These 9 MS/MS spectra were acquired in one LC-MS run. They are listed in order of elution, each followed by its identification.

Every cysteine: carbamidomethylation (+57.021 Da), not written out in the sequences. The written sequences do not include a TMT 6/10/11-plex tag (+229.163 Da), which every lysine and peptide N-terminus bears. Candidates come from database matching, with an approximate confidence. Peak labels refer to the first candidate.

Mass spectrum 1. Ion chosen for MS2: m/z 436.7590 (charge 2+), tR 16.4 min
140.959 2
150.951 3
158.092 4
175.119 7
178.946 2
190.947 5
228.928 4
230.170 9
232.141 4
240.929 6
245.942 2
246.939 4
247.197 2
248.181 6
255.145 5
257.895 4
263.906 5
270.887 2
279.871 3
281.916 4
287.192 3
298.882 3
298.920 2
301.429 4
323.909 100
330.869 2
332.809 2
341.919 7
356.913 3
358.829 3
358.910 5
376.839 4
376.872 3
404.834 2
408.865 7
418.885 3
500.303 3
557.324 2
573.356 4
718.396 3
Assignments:
m/z 175.119: y1
m/z 287.192: b1
m/z 500.303: b4
m/z 158.092: y1-NH3
m/z 255.145: y2-NH3
m/z 230.170: whole tag
Call: GVGGTPR 0.90
Intensity explained: 12% | Cleavages seen: 3 of 6 | Species: Mus musculus

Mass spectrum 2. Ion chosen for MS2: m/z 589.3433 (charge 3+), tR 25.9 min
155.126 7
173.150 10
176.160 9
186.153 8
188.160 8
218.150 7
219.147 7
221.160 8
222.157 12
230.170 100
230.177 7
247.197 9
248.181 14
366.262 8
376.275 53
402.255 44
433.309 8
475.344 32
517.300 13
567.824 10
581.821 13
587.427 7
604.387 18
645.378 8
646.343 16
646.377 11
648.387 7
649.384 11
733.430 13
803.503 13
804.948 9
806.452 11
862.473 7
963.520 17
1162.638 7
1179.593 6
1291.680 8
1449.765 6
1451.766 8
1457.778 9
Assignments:
m/z 376.275: y1
m/z 475.344: y2
m/z 604.387: y3
m/z 733.430: y4
m/z 862.473: y5
m/z 963.520: y6
m/z 1179.593: y8
m/z 587.427: b1
m/z 803.503: b3
m/z 402.255: b3++
m/z 517.300: b5++
m/z 1162.638: b6
m/z 581.821: b6++
m/z 1291.680: b7
m/z 646.343: b7++
m/z 230.170: whole tag
Call: KTDTEEEVK 0.99
Intensity explained: 63% | Cleavages seen: 7 of 8 | Species: Mus musculus

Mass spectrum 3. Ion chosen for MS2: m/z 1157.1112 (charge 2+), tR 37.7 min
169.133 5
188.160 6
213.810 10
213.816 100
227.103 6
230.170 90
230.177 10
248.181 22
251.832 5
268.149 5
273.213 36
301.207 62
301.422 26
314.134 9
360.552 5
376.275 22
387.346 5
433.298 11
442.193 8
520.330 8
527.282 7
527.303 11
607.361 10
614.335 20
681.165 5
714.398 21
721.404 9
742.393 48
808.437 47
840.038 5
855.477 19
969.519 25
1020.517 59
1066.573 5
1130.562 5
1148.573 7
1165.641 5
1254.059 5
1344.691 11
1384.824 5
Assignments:
m/z 376.275: y1
m/z 433.298: y2
m/z 520.330: y3
m/z 607.361: y4
m/z 721.404: y5
m/z 808.437: y6
m/z 1020.517: y8
m/z 1148.573: y9
m/z 1344.691: y11
m/z 301.207: b1
m/z 527.303: b3
m/z 614.335: b4
m/z 742.393: b5
m/z 855.477: b6
m/z 969.519: b7
m/z 1066.573: b8
m/z 1165.641: b9
m/z 1130.562: y9-H2O
m/z 273.213: a1
m/z 714.398: a5
m/z 227.103: internal-PE
m/z 314.134: internal-PES
m/z 442.193: internal-PESQ
m/z 230.170: whole tag
Call: APESQINPVQPDSNSSGK 0.99
Intensity explained: 71% | Cleavages seen: 15 of 17 | Species: Mus musculus

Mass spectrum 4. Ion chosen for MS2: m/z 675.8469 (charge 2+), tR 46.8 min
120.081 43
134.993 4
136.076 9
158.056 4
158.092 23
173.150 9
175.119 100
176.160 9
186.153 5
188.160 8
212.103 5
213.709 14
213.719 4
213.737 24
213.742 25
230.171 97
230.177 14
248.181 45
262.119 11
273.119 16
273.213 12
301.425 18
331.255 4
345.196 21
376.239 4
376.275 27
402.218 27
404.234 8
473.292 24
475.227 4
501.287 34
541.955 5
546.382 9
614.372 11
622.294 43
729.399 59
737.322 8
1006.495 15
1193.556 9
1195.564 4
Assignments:
m/z 175.119: y1
m/z 475.227: y4
m/z 622.294: y5
m/z 737.322: y6
m/z 1006.495: y9
m/z 345.196: b1
m/z 402.218: b2
m/z 501.287: b3
m/z 614.372: b4
m/z 729.399: b5
m/z 158.092: y1-NH3
m/z 273.119: y2-NH3
m/z 473.292: a3
m/z 262.119: internal-FN
m/z 120.081: imm F
m/z 230.171: whole tag
Call: DGVLDFNADR 0.99
Intensity explained: 66% | Cleavages seen: 7 of 9 | Species: Mus musculus

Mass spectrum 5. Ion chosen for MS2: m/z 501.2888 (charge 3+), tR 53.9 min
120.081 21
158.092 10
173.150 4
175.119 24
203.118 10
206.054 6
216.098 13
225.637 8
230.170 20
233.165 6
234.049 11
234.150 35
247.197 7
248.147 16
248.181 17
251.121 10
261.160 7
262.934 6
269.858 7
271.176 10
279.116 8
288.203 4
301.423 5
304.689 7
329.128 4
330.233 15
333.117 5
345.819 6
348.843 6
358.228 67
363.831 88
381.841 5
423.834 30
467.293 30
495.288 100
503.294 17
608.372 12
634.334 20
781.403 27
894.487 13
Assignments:
m/z 175.119: y1
m/z 288.203: y2
m/z 503.294: y4
m/z 634.334: y5
m/z 781.403: y6
m/z 894.487: y7
m/z 358.228: b1
m/z 495.288: b2
m/z 248.147: b2++
m/z 608.372: b3
m/z 304.689: b3++
m/z 158.092: y1-NH3
m/z 271.176: y2-NH3
m/z 330.233: a1
m/z 467.293: a2
m/z 216.098: internal-SQ
m/z 233.165: internal-LF-CO
m/z 251.121: internal-FM-CO
m/z 261.160: internal-LF
m/z 279.116: internal-FM
m/z 120.081: imm F
m/z 230.170: whole tag
Call: QHLLFMSQIR 0.99
Intensity explained: 64% | Cleavages seen: 8 of 9 | Species: Mus musculus

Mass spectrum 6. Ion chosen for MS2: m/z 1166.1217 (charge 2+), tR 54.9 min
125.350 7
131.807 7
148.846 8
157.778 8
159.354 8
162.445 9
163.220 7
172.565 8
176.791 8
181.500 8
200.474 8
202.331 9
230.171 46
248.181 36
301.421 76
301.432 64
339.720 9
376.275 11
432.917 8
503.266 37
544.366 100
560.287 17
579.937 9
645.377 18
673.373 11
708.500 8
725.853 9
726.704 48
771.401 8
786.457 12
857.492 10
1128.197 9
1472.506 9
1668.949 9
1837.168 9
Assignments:
m/z 376.275: y1
m/z 544.366: y3
m/z 503.266: b3
m/z 560.287: b4
m/z 673.373: b5
m/z 786.457: b6
m/z 857.492: b7
m/z 645.377: a5
m/z 230.171: whole tag
Call: SADGIIAENPDTM[+15.9949]GGIPAK 0.90
Intensity explained: 39% | Cleavages seen: 7 of 18 | Species: Mus musculus

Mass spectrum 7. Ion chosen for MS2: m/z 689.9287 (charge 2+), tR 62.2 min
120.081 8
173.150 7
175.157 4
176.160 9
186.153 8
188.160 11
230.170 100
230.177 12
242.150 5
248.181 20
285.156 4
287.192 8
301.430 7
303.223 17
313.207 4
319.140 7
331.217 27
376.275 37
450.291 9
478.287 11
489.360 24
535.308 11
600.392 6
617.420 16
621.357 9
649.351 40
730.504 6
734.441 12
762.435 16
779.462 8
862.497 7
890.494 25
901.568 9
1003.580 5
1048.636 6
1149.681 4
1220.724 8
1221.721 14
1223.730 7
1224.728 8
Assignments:
m/z 376.275: y1
m/z 489.360: y2
m/z 617.420: y3
m/z 730.504: y4
m/z 901.568: y6
m/z 1048.636: y7
m/z 331.217: b1
m/z 478.287: b2
m/z 535.308: b3
m/z 649.351: b4
m/z 762.435: b5
m/z 890.494: b6
m/z 1003.580: b7
m/z 600.392: y3-NH3
m/z 303.223: a1
m/z 450.291: a2
m/z 621.357: a4
m/z 734.441: a5
m/z 862.497: a6
m/z 242.150: internal-LQ
m/z 285.156: internal-GNL
m/z 319.140: internal-FGN
m/z 120.081: imm F
m/z 230.170: whole tag
Call: TFGNLQLK 0.99
Intensity explained: 75% | Cleavages seen: 7 of 7 | Species: Mus musculus

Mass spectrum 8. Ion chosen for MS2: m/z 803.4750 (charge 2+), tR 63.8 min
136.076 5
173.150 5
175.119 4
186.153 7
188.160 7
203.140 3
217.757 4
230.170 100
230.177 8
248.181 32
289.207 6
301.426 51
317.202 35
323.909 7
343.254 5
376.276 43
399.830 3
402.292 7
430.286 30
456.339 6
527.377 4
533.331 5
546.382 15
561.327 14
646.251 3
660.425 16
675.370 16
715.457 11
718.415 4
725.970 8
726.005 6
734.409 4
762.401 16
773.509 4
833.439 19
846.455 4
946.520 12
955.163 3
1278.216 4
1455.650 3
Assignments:
m/z 376.276: y1
m/z 546.382: y3
m/z 660.425: y4
m/z 773.509: y5
m/z 317.202: b1
m/z 430.286: b2
m/z 561.327: b3
m/z 675.370: b4
m/z 762.401: b5
m/z 833.439: b6
m/z 946.520: b7
m/z 289.207: a1
m/z 402.292: a2
m/z 533.331: a3
m/z 734.409: a5
m/z 230.170: whole tag
Call: SLMNSAINGIK 0.99
Intensity explained: 63% | Cleavages seen: 9 of 10 | Species: Mus musculus

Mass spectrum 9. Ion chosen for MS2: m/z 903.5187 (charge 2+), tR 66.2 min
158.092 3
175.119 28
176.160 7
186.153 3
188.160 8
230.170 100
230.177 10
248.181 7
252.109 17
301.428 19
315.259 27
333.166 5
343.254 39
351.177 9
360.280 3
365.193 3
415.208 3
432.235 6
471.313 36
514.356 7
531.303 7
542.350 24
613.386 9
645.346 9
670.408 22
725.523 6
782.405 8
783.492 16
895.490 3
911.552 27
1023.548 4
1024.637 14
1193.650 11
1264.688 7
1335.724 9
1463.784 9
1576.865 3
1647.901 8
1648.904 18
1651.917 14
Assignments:
m/z 175.119: y1
m/z 432.235: y3
m/z 531.303: y4
m/z 645.346: y5
m/z 782.405: y6
m/z 895.490: y7
m/z 1023.548: y8
m/z 1193.650: y10
m/z 1264.688: y11
m/z 1335.724: y12
m/z 1463.784: y13
m/z 343.254: b1
m/z 471.313: b2
m/z 542.350: b3
m/z 613.386: b4
m/z 670.408: b5
m/z 783.492: b6
m/z 911.552: b7
m/z 1024.637: b8
m/z 158.092: y1-NH3
m/z 415.208: y3-NH3
m/z 315.259: a1
m/z 514.356: a3
m/z 252.109: internal-HN
m/z 351.177: internal-HNV
m/z 365.193: internal-LHN
m/z 230.170: whole tag
Call: LQAAGIQLHNVWAR 0.99
Intensity explained: 80% | Cleavages seen: 12 of 13

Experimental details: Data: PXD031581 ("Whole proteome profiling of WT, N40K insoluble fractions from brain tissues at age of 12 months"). The sample is from Mus musculus. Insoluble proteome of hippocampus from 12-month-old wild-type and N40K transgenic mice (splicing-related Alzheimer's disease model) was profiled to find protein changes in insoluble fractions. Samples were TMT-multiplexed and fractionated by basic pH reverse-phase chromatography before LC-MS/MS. The sample: run type: fraction series; material: hippocampus; time: 12 months of age; extract: RIPA-insoluble fraction (8 M urea, 2% SDS); tmt mix: wild type and N40K transgenic; fraction: 32. Digested with trypsin. The mass spectrometer used was Q Exactive HF, with HCD as the fragmentation method.